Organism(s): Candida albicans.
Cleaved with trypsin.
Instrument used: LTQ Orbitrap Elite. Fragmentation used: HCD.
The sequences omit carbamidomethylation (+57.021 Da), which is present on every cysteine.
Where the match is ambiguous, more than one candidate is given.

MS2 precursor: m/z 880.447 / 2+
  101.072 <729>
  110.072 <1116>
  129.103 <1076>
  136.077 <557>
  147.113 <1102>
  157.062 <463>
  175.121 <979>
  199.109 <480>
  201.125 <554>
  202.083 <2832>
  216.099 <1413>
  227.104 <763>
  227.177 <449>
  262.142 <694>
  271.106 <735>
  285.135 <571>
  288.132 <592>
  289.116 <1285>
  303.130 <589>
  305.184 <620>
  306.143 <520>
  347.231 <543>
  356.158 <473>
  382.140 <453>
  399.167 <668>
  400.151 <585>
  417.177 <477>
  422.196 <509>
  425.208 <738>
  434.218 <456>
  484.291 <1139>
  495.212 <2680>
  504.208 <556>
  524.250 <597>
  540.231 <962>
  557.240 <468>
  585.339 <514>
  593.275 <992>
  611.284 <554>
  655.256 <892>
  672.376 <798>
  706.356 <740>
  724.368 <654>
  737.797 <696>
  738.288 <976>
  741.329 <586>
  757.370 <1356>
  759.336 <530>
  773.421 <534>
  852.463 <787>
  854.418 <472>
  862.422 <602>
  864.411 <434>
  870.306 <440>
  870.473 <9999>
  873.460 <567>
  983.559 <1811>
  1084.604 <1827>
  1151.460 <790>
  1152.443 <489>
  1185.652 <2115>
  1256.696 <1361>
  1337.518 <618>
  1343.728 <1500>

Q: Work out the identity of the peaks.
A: {"y8": 870.473, "b2": 202.083, "y11": 1185.652, "y10": 1084.604, "y9": 983.559, "y13": 1343.728, "int SQ": 216.099, "y12": 1256.696, "b3": 289.116, "y4": 484.291, "imm. H": 110.072, "y1": 147.113, "y1-H2O": 129.103, "y6": 672.376, "y8-H2O": 852.463, "b3-H2O": 271.106, "imm. Q": 101.072, "b4-H2O": 399.167, "int PTSTH": 524.250, "int SQS": 303.130, "b4-NH3": 400.151, "b5": 504.208, "int SI": 201.125, "int PTSTHS": 611.284, "y3": 347.231, "y7": 773.421, "b8-H2O": 759.336, "y5": 585.339, "int PT": 199.109, "b4": 417.177, "b6-H2O": 557.240}

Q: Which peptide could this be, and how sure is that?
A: SNSQSATTIPTSTHSIK
Estimated probability: 0.99

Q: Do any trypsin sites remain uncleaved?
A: None present.

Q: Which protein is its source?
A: Uncharacterized protein (CAALFM_C701930CA, Q5AH10), residues 24 to 40.